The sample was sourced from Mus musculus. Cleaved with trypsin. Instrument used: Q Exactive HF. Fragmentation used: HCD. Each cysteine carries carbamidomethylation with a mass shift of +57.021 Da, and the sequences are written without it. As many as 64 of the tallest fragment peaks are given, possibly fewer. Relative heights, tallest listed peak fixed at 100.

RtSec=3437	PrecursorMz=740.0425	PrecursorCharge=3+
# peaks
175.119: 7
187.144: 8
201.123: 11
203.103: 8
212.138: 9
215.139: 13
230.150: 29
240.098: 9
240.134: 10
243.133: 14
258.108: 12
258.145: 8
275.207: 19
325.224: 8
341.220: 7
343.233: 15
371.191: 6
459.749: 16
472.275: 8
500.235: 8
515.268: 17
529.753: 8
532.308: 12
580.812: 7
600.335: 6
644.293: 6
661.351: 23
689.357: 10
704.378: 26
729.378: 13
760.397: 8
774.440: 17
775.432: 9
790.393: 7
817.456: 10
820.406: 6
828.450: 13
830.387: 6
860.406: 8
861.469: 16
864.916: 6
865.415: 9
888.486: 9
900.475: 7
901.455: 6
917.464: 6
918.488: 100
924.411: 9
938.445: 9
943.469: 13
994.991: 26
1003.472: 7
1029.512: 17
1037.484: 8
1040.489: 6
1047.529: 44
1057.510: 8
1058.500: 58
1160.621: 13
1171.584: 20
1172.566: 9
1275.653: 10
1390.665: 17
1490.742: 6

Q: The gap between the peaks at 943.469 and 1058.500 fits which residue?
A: Between the peaks lies a gap of 115.031, matching aspartate (D), for which the residue mass is 115.027.

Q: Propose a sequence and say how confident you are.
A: TKLEQQ(deam)VDDLEGSLEQEKK
Certainty: 90%
Other candidates: TKLEQ(deam)QVDDLEGSLEQEKK (prob. 5%)
Positional isomers that this scan does not fully resolve.

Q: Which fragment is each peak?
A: {"internal-SL": 201.12, "b_2-18": 212.14, "internal-LE-28": 215.14, "b_2": 230.15, "internal-EQ-18": 240.10, "internal-LE": 243.13, "internal-EQ": 258.11, "y_4-17^2+": 258.15, "y_2": 275.21, "b_3-18": 325.22, "b_3": 343.23, "internal-LEQ": 371.19, "y_8^2+": 459.75, "b_4": 472.28, "internal-LEQQ(deam)": 500.24, "y_9-18^2+": 515.27, "b_9^2+": 529.75, "y_4": 532.31, "y_10^2+": 580.81, "b_5": 600.34, "y_5": 661.35, "b_6": 729.38, "y_6": 774.44, "b_7": 828.45, "y_7": 861.47, "y_15-18^2+": 864.92, "y_15-17^2+": 865.42, "y_8-18": 900.48, "y_8-17": 901.46, "y_8": 918.49, "y_16^2+": 938.45, "b_8": 943.47, "y_17^2+": 994.99, "y_9-18": 1029.51, "b_9-18": 1040.49, "y_9": 1047.53, "b_9": 1058.50, "y_10": 1160.62, "b_10": 1171.58, "y_11": 1275.65, "y_12": 1390.67}

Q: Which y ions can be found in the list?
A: y2, y4, y5, y6, y7, y8, y9, y10, y11, y12, y16 and y17.

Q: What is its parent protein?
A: Myosin-4 (Myh4, Q5SX39), residues 1029 to 1047; number of other genes with the same peptide: 1.

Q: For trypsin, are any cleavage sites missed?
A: Yes, 2; the enzyme did not cut after K2 and K18.

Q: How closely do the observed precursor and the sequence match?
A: The m/z calculates to 740.0410, so the error is +2.0 ppm.